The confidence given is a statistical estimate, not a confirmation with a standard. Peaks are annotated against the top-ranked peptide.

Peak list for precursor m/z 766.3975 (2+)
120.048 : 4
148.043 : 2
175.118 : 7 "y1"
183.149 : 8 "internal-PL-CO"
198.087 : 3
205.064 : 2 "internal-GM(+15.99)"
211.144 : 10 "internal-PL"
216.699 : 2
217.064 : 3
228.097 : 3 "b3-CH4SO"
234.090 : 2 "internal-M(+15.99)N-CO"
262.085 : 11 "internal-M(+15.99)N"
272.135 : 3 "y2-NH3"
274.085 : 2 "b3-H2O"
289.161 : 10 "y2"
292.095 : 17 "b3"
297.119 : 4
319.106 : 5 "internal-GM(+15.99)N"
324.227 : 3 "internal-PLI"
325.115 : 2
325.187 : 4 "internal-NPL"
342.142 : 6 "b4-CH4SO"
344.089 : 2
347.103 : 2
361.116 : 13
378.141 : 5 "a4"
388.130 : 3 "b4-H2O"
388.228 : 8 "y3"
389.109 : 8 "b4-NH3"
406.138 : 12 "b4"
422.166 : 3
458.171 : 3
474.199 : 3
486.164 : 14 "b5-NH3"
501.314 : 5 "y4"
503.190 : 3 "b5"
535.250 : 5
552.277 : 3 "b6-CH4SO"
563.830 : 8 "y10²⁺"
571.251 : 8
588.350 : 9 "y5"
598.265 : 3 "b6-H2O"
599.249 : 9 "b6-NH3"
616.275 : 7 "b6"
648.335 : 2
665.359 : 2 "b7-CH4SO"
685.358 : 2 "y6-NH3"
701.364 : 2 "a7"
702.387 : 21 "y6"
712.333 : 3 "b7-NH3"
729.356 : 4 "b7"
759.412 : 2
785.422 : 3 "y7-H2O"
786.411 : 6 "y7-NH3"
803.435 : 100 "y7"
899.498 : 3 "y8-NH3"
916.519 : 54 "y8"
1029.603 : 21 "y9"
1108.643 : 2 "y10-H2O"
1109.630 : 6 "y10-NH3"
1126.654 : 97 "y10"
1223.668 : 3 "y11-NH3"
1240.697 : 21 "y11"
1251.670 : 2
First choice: SGM(+15.99)NPLITNSLVNR
Conf.: 99%
PTMs: oxidation on M3
Calculated monoisotopic mass: 1530.7824 Da
Precursor mass error: -1.3 ppm
Precursor neutral mass: 1530.780 Da
Stretches of unproven order: S1-M3

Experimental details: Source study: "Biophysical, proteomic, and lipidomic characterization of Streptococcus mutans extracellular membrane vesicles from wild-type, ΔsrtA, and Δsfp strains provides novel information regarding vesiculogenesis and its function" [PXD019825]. The sample was obtained from Streptococcus mutans serotype C. The sample: material: cytoplasmic membrane; medium: Terleckyj defined medium; genotype: srtA deletion. Digestion protease: trypsin. Recorded on Q Exactive HF.